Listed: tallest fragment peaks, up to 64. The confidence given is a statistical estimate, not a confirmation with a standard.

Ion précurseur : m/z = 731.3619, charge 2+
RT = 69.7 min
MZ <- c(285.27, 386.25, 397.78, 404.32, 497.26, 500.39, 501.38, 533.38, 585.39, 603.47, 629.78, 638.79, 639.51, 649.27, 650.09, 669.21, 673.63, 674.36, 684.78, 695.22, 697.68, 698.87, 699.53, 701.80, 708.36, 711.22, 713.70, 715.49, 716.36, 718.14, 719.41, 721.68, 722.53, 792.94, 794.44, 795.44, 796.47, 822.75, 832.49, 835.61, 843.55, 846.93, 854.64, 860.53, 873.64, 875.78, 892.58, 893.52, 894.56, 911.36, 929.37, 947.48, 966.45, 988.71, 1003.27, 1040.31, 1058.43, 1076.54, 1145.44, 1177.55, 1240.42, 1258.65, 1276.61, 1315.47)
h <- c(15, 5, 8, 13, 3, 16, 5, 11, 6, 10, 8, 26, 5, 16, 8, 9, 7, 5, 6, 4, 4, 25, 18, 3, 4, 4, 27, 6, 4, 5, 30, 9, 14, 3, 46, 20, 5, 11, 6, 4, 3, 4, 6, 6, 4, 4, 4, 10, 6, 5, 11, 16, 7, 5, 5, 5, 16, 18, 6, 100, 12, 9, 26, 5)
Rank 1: NAVTEDLWESLGK
Assignment confidence: 0.99
Modifications: none
Molecular formula: C64H100N16O23
Calculated mass: 1460.7147 Da
Matched intensity: 46%
Observed mass: 1460.709 Da
Stretches of unproven order: G12-K13
Fragment annotation: b_3 (285.27); y_4 (404.32); b_5-H2O (497.26); y_5 (533.38); y_11^2+ (638.79); y_12^2+ (674.36); y_6 (719.41); precursor-H2O^2+ (722.53); y_7 (832.49); b_8-H2O (911.36); b_8 (929.37); y_8 (947.48); b_9 (1058.43); y_9 (1076.54); b_10 (1145.44); y_10 (1177.55); b_11 (1258.65); y_11 (1276.61)

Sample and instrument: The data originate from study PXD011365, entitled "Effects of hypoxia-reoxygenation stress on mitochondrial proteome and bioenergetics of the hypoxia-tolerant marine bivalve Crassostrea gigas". Source organism: Magallana gigas. Recorded for this sample: material: gill mitochondria. Enzyme used for proteolysis: trypsin. The data were collected using CID fragmentation. Fragments were measured at unit resolution, so match them within 0.5 m/z.